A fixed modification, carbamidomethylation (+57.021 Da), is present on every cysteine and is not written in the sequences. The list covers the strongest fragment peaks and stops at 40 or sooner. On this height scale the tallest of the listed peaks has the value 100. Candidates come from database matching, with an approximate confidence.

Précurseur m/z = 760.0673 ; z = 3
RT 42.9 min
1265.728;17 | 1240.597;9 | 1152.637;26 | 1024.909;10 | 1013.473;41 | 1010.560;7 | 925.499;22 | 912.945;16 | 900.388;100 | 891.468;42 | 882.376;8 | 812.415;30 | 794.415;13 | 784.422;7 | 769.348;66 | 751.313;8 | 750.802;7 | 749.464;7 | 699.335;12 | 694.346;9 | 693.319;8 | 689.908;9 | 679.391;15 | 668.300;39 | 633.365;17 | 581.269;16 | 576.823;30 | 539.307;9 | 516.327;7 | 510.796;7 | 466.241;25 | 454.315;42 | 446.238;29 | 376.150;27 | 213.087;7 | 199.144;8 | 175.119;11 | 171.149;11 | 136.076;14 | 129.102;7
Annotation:
m/z 175.119: y1 +R
m/z 466.241: y3 +YQ
m/z 581.269: y4 +D
m/z 668.300: y5 +S
m/z 769.348: y6 +T
m/z 900.388: y7 +M
m/z 1013.473: y8 +I
m/z 1240.597: y11 +GGL
m/z 912.945: y17^2
m/z 454.315: b4
m/z 749.464: b7 +PPT
m/z 1152.637: b12
m/z 576.823: b12^2
m/z 1265.728: b13 +L
m/z 633.365: b13^2
m/z 689.908: b14^2 +I
m/z 882.376: y7-H2O
m/z 510.796: b10-H2O^2
m/z 539.307: b11-H2O^2
m/z 171.149: VV-CO internal
m/z 199.144: VV internal
m/z 136.076: Y immonium
What it could be:
1. VRVVPPTTTSGGLIMTSDYQR (99%)
PTMs: none; Chemical formula: C98H164N28O32S; Matched intensity: 66%; Backbone bonds with an ion: 11 of 20; Protein match: Cyclin-dependent kinase 8 (CDK8, P49336); Position in protein: 404-424; Organism: Homo sapiens; Neutral mass: 2277.180 Da

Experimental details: organism=Homo sapiens. Enzyme used for proteolysis: trypsin. Method used for fragmentation: HCD.